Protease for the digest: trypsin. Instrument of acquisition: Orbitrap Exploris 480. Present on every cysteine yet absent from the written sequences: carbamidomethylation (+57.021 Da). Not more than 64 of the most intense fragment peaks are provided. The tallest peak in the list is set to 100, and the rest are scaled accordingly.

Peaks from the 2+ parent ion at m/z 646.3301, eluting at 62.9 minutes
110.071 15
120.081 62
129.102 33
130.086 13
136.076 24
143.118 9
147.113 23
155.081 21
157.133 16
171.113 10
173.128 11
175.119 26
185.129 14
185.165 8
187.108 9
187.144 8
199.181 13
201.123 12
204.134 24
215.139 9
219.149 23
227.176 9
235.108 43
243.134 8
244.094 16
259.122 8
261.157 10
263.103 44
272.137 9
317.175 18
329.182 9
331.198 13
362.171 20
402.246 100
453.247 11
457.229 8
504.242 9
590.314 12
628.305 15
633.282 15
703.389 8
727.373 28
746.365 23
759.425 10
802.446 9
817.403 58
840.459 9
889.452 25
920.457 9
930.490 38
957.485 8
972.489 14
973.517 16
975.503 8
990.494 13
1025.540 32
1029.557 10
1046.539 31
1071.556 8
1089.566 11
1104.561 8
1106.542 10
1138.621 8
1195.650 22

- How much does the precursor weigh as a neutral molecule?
  Applying (m/z − 1.00728) × 2 yields 1290.646 Da.

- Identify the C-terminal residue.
  K, lysine.

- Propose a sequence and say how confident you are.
  DFVIALEQDGGK (confident, 99%)

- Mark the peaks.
  imm(F): 120.081
y1-H2O: 129.102
y1-NH3: 130.086
y1: 147.113
y2-NH3: 187.108
y2: 204.134
a2: 235.108
y3: 261.157
b2: 263.103
b3: 362.171
y5: 504.242
y6: 633.282
y7: 746.365
y8: 817.403
y9: 930.490
y10: 1029.557

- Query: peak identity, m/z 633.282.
  The peak at m/z 633.282 comes from y6, that is, the last 6 residues (EQDGGK), charge 1+.

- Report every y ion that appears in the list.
  y1, y2, y3, y5, y6, y7, y8, y9 and y10.

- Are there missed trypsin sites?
  None present.